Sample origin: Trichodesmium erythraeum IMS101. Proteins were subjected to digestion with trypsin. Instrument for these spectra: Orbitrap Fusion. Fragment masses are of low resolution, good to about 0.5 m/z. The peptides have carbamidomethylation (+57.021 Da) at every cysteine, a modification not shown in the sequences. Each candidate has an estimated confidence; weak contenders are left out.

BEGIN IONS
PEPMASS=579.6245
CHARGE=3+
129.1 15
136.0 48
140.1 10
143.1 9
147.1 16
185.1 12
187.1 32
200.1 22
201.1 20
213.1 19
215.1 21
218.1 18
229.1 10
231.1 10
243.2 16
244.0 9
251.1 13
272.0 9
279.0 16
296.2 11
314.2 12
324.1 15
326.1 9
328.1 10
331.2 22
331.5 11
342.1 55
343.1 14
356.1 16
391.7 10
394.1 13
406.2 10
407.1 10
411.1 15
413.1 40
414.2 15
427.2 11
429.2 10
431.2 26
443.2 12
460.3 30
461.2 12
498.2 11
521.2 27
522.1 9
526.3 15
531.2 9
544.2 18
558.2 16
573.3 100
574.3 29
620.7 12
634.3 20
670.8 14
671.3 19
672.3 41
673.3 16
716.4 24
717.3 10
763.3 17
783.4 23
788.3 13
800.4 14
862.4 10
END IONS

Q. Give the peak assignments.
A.
m/z 129.1: y1-H2O+
m/z 136.0: immonium Y
m/z 147.1: y1+
m/z 200.1: y2-H2O+
m/z 218.1: y2+
m/z 231.1: b2+
m/z 314.2: y3-NH3+
m/z 331.2: y3+
m/z 342.1: b3-H2O+
m/z 413.1: b4-H2O+
m/z 414.2: b4-H2O+ M+1
m/z 431.2: b4+
m/z 443.2: y4-NH3+
m/z 460.3: y4+ or b8-H2O++
m/z 544.2: b5+
m/z 573.3: y5+
m/z 574.3: y5+ M+1
m/z 672.3: y6+
m/z 673.3: y6+ M+1
m/z 800.4: y7+

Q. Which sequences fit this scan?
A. ETEAIDYDQVLELAK, high, 99%

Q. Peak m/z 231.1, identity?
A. m/z 231.1 = b2+; the first 2 residues (ET), charge 1+.

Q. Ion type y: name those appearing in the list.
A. y1, y2, y3, y5, y6 and y7.

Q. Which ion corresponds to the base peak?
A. Identity of m/z 573.3: y5+ - the last 5 residues (LELAK), charge 1+.